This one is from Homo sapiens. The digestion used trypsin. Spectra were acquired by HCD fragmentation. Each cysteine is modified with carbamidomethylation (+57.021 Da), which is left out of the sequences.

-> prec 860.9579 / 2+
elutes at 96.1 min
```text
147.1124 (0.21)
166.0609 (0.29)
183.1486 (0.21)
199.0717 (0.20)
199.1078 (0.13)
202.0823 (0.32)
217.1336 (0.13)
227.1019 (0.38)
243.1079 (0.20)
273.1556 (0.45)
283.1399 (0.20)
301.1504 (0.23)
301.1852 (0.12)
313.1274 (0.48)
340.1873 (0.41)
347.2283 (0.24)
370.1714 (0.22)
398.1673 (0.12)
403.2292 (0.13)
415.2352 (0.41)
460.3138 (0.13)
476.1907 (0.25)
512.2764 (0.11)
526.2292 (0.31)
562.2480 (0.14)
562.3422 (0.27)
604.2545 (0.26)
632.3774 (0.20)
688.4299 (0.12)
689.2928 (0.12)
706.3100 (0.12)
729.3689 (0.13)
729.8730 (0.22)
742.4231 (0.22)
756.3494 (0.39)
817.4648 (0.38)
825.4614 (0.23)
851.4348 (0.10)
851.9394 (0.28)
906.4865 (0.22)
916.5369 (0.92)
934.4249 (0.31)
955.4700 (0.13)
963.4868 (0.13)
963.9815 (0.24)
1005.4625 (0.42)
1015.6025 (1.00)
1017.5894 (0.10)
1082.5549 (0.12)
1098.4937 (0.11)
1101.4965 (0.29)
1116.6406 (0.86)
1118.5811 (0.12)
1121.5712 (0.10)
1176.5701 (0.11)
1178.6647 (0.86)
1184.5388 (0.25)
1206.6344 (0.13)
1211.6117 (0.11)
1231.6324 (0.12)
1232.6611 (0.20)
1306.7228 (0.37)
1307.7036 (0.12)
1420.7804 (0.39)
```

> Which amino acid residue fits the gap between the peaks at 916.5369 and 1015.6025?
Taking the difference yields 99.0656, in agreement with valine (V), residue mass 99.0684.

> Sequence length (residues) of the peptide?
It has 16 residues.

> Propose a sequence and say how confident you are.
SGGVNQYVVQ[Deamidated]EVLSIK - 0.99

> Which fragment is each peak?
y1 at 147.11 | b3 at 202.08 | a4 at 273.16 | b4-18 at 283.14 | b4 at 301.15 | y3 at 347.23 | b5-17 at 398.17 | y4 at 460.31 | b6-17 at 526.23 | y6 at 688.43 | b7-17 at 689.29 | b7 at 706.31 | y7 at 817.46 | y8 at 916.54 | y9 at 1015.60 | y10 at 1178.66 | y11 at 1306.72 | y12 at 1420.78

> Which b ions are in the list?
b3, b4 and b7.

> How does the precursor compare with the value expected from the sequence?
With a calculated m/z of 860.9594, the error comes to -1.8 ppm.

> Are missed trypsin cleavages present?
Zero.

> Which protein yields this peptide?
Condensin complex subunit 1 (NCAPD2, Q15021), residues 20 to 35.